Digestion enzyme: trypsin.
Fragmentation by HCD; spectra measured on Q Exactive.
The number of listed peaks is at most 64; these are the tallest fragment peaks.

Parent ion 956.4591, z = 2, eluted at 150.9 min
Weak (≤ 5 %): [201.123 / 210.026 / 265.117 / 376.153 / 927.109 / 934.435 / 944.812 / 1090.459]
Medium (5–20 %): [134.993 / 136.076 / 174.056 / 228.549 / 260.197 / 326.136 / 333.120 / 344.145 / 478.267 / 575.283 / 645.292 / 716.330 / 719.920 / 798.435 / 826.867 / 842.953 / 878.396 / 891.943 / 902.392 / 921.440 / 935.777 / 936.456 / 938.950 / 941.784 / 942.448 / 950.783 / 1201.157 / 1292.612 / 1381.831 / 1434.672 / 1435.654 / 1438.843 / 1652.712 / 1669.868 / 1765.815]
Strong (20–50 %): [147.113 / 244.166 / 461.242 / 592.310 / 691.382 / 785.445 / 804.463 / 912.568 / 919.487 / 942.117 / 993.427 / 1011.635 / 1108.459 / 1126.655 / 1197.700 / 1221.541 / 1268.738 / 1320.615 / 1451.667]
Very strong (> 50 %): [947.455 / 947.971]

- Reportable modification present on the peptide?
  Yep: dioxidation on W14.

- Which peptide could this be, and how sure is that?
  EYTAGREADDIVNW[Dioxidation]LK, fairly high

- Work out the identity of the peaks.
  * 136.076 = immonium Y
* 147.113 = y1
* 260.197 = y2
* 265.117 = a2
* 333.120 = internal-NW[Dioxidation]
* 344.145 = internal-DDI
* 376.153 = b3-H2O
* 461.242 = y3-NH3
* 478.267 = y3
* 575.283 = y4-NH3
* 592.310 = y4
* 691.382 = y5
* 804.463 = y6
* 826.867 = b14++
* 878.396 = b8
* 891.943 = y15++
* 919.487 = y7
* 947.455 = precursor-H2O++
* 993.427 = b9
* 1090.459 = b10-H2O
* 1108.459 = b10
* 1221.541 = b11
* 1292.612 = a12
* 1320.615 = b12
* 1434.672 = b13
* 1652.712 = b14
* 1765.815 = b15

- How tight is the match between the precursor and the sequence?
  Since the calculated m/z is 956.4578, the error works out to +1.4 ppm.

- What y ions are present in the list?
  y1, y2, y3, y4, y5, y6, y7 and y15.